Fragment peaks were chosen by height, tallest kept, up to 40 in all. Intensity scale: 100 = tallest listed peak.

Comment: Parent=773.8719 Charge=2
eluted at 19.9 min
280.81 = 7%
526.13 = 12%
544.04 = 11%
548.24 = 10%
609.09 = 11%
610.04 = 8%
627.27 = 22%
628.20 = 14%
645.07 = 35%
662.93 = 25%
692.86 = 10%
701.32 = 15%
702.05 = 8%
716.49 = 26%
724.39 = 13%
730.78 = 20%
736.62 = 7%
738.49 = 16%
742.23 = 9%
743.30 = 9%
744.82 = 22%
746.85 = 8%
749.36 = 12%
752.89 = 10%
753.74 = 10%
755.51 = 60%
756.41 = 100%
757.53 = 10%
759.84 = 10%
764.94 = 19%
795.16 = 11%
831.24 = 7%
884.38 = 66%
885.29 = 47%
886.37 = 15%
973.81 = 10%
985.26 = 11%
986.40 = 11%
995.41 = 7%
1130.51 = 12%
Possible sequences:
* GSSGEGSTPAPASATAAK	0.90
Mods: none | Chemical formula: C62H103N19O27 | Calculated monoisotopic mass: 1545.7271 Da | Matched intensity: 32% | Backbone bonds with an ion: 5 of 17 | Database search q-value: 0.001 | Neutral mass: 1545.729 Da | Order not shown by the fragments: G1-S2, S3-S7, P9-A10, P11-A12, S13-K18
Explained peaks: {"b7-H2O": 544.04, "y6": 548.24, "b8-H2O": 645.07, "b8": 662.93, "y16^2": 702.05, "p-H2O^2": 764.94, "b10": 831.24, "y10": 884.38, "y10+i": 885.29, "y11": 985.26}

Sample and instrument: Protease for the digest: trypsin. Fragmentation method: CID. Low-resolution MS/MS; allow 0.5 m/z on fragment masses.